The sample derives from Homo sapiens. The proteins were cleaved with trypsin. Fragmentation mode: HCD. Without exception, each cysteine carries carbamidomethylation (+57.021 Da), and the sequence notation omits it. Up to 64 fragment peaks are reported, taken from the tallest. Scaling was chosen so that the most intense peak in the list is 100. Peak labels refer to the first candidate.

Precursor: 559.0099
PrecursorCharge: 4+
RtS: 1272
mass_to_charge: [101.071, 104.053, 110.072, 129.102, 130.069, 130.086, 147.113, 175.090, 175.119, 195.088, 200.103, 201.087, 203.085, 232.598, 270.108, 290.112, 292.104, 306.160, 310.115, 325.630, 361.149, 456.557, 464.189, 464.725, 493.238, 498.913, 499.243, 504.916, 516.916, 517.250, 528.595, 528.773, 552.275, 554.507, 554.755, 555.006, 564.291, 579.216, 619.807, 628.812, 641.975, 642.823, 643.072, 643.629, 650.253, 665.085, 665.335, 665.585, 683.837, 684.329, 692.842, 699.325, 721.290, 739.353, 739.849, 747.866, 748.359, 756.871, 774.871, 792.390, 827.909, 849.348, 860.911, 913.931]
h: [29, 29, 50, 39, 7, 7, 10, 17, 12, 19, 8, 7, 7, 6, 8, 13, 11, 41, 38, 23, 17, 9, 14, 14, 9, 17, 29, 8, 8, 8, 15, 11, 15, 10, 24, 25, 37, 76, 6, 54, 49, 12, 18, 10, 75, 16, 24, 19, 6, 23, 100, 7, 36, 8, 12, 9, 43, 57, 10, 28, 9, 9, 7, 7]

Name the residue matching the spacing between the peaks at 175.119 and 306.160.
The spacing comes out at 131.041. That corresponds to methionine (M), residue mass 131.040.

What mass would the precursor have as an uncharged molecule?
Neutral mass: 2232.010 Da; formula: (m/z − 1.00728) × 4.

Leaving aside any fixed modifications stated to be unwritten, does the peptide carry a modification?
Negative.

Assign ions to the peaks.
175.119 y1; 306.160 y2; 464.725 y7^2; 528.773 y8^2; 564.291 y9^2; 628.812 y10^2; 692.842 y11^2; 756.871 y12^2; 504.916 y12^3; 792.390 y13^2; 528.595 y13^3; 827.909 y14^2; 552.275 y14^3; 913.931 y16^2; 641.975 y17^3; 699.325 y19^3; 195.088 b2; 310.115 b3; 464.189 b5; 232.598 b5^2; 579.216 b6; 290.112 b6^2; 650.253 b7; 325.630 b7^2; 721.290 b8; 361.149 b8^2; 849.348 b9; 619.807 y10-H2O^2; 683.837 y11-H2O^2; 684.329 y11-NH3^2; 747.866 y12-H2O^2; 748.359 y12-NH3^2; 292.104 b3-H2O; 554.507 prec-H2O^4; 554.755 prec-NH3^4; 200.103 AQ internal; 201.087 EA internal; 270.108 GDP internal; 101.071 immonium Q; 104.053 immonium M; 110.072 immonium H; 555.006 prec-NH3^4 isotope

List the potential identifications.
HGDPGDAAQQEAKHREAEMR - very strong

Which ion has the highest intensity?
The ion y11^2 gives the peak at m/z 692.842; it corresponds to the last 11 residues (QEAKHREAEMR), charge 2+.

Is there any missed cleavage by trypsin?
2 altogether: after K13 and R15.

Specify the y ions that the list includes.
y1, y2, y7, y8, y9, y10, y11, y12, y13, y14, y16, y17 and y19.